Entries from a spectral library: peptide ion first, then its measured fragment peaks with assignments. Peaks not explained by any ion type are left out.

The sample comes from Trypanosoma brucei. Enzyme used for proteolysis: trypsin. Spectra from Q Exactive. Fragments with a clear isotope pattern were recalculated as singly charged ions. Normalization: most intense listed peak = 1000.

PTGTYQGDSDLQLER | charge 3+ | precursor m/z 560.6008
BEGIN PEAKS
101.072   413 "Q immonium"
102.056   212 "E immonium"
136.076   1000 "Y immonium"
158.092   105 "y1-NH3"
171.113   170 "a2"
175.119   800 "y1"
181.097   98 "b2-H2O"
199.108   147 "b2"
203.066   94 "DS internal"
304.161   202 "y2"
339.166   128 "b4-H2O"
357.176   297 "b4"
417.245   605 "y3"
492.245   113 "a5"
502.231   115 "b5-H2O"
520.241   263 "b5"
528.279   180 "y4-NH3"
545.305   979 "y4"
658.389   676 "y5"
773.421   267 "y6"
860.447   356 "y7"
1022.406   315 "b10"
1032.492   314 "y9"
END PEAKS
Confidence in the match: 99%

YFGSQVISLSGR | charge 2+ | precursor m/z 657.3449
BEGIN PEAKS
101.072   86 "Q immonium"
120.081   393 "F immonium"
136.076   686 "Y immonium"
158.093   41 "y1-NH3"
175.119   146 "y1"
185.165   130 "VI-CO internal"
213.160   80 "VI internal"
216.098   48 "SQ internal"
232.140   40 "y2"
273.118   82 "GSQ internal"
283.145   714 "a2"
311.140   175 "b2"
315.169   48 "SQV internal"
319.173   85 "y3"
368.160   74 "b3"
432.260   61 "y4"
519.291   332 "y5"
632.373   550 "y6"
731.442   371 "y7"
859.503   188 "y8"
946.534   135 "y9"
1003.555   1000 "y10"
1150.613   91 "y11"
END PEAKS
Confidence in the match: 99%